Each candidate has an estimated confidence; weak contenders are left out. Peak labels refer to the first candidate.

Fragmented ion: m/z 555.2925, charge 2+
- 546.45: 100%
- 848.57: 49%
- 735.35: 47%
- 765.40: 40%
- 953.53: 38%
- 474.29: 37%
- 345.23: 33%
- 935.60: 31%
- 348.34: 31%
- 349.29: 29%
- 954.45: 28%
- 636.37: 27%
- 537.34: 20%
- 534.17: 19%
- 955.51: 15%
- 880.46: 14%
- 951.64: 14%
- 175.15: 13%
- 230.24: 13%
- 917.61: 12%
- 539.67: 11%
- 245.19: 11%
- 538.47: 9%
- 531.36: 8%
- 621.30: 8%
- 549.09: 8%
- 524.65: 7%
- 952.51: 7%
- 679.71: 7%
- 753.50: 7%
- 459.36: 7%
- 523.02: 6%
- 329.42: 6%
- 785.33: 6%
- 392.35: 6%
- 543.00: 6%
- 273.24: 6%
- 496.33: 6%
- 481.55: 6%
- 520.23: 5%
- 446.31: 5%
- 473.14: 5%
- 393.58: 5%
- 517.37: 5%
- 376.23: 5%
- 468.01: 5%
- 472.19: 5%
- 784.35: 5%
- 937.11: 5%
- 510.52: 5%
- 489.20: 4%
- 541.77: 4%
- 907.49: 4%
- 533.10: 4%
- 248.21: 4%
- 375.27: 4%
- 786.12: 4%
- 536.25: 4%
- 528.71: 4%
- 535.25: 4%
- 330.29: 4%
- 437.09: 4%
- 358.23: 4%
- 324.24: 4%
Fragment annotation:
m/z 175.15: y1 +R
m/z 375.27: y3 +LS
m/z 636.37: y5 +FN
m/z 765.40: y6 +E
m/z 345.23: b1 +(+229.16)-D
m/z 474.29: b2 +E
m/z 621.30: b3 +F
m/z 735.35: b4 +N
m/z 848.57: b5 +L
m/z 935.60: b6 +S
m/z 358.23: y3-NH3
m/z 472.19: y4-NH3
m/z 917.61: b6-H2O
m/z 446.31: a2
m/z 907.49: a6
m/z 245.19: y2-NH3 or y4^2+
m/z 546.45: parent-H2O^2+
Suggested sequence: (+229.16)-DEFNLSR
Chance of being right: 99%
Modifications: a TMT 6/10/11-plex tag on the N-terminus
Molecular formula: C45[13C]4H77N12[15N]O16
Share of listed intensity explained: 50%
Cleavages seen: 6 of 6
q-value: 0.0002
Species: Paratrimastix pyriformis
Precursor neutral mass: 1108.570 Da

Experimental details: The analysed material came from Paratrimastix pyriformis. Sample details: material: cells; tmt channels: differential centrifugation subcellular fractions (LOPIT). For digestion, trypsin was used. Fragment spectra were generated by CID and measured on Orbitrap Fusion. Expect fragment mass errors of up to 0.5 m/z.